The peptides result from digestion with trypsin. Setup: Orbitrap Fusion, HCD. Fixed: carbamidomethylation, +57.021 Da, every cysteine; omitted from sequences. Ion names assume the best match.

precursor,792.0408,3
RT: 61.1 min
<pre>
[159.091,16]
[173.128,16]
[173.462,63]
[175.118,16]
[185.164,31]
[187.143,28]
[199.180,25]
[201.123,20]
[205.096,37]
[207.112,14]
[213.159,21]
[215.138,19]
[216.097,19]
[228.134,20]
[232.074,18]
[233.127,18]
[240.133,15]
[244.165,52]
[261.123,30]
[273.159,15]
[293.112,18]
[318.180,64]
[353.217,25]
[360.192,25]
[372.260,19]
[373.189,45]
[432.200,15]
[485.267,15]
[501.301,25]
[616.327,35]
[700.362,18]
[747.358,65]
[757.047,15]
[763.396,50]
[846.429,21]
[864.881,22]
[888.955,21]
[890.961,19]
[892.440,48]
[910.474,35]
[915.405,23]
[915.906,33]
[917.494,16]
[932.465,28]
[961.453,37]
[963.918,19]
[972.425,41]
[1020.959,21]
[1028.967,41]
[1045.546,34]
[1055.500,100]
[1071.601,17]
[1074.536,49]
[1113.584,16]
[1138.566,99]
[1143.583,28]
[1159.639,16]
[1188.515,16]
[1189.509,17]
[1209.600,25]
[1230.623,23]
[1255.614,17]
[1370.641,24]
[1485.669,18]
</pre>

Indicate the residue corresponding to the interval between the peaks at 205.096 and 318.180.
The gap amounts to 113.084; the matching residue is leucine or isoleucine (L/I) at residue mass 113.084.

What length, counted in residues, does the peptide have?
20 amino acid residues.

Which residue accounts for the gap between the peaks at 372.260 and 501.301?
The interval measures 129.041 and matches glutamate (E), residue mass 129.043.

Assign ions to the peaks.
y2 +PK = 244.165, y3 +K = 372.260, y4 +E = 501.301, y5 +D = 616.327, y6 +F = 763.396, y7 +E = 892.440, y8 +Y = 1055.500, y10 +SI = 1255.614, y11 +D = 1370.641, y12 +D = 1485.669, y14++ +NE = 864.881, y15++ +T = 915.405, y16++ +N = 972.425, y17++ +L = 1028.967, b2 +FG = 205.096, b3 +I = 318.180, y16-NH3++ = 963.918, b11-H2O = 1188.515, y15++ iso1 = 915.906, b11-H2O iso1 = 1189.509

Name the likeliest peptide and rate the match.
FGILNTNEDDSIYEFDEKPK, 99%

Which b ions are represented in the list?
b2 and b3.

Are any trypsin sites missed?
The peptide contains none.

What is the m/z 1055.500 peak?
m/z 1055.500 is due to y8, that is, the last 8 residues (YEFDEKPK), charge 1+.

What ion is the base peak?
The signal at m/z 1055.500 is annotated y8: the last 8 residues (YEFDEKPK), charge 1+.